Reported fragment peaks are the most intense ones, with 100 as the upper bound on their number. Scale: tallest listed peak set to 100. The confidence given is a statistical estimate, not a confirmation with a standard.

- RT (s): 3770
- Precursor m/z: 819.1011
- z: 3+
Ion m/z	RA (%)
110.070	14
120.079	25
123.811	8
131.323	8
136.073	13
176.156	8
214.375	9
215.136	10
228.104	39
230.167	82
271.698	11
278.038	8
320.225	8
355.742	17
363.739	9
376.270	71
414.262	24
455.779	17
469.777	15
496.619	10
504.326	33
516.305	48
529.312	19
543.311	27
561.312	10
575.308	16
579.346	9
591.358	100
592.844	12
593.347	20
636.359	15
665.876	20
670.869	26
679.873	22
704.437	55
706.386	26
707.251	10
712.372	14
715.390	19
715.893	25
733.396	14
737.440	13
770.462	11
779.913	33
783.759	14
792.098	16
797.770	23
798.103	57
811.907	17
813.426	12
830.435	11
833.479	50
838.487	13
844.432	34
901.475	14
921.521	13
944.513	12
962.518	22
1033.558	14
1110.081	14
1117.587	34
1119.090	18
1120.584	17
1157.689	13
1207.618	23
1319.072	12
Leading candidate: (+229.16)-LARPSTM(+15.99)FVSSAEELSQK(+229.16)
Posterior probability: 99%
PTMs: a TMT 6/10/11-plex tag on the N-terminus, oxidation on M7 and a TMT 6/10/11-plex tag on K18 | Chemical formula: C101[13C]8H181N25[15N]2O34S | Error: -15.4 ppm | Share of listed intensity explained: 45% | Cleavages seen: 10 of 17 | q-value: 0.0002 | Stretches of unproven order: L1-F8
Matched peaks:
376.270,y1
504.326,y2
591.358,y3
704.437,y4
833.479,y5
962.518,y6
1033.558,y7
1120.584,y8
1207.618,y9
575.308,b8(2+)
811.907,b13(2+)
944.513,y6-H2O
737.440,b5-NH3
838.487,b6-NH3
797.770,precursor-CH4SO(3+)
813.426,precursor-NH3(3+)
120.079,imm(F)
230.167,cleaved tag
798.103,precursor-CH4SO(3+) isotope

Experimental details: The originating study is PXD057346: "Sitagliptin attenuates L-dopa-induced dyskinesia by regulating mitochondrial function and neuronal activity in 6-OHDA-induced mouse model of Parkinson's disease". The sample was sourced from Mus musculus. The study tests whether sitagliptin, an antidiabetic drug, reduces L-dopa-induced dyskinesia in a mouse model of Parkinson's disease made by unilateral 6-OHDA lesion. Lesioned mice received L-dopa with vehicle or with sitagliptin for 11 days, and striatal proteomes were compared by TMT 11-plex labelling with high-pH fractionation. Proteolytic enzyme: trypsin. MS/MS on Orbitrap Exploris 240, fragmentation by HCD.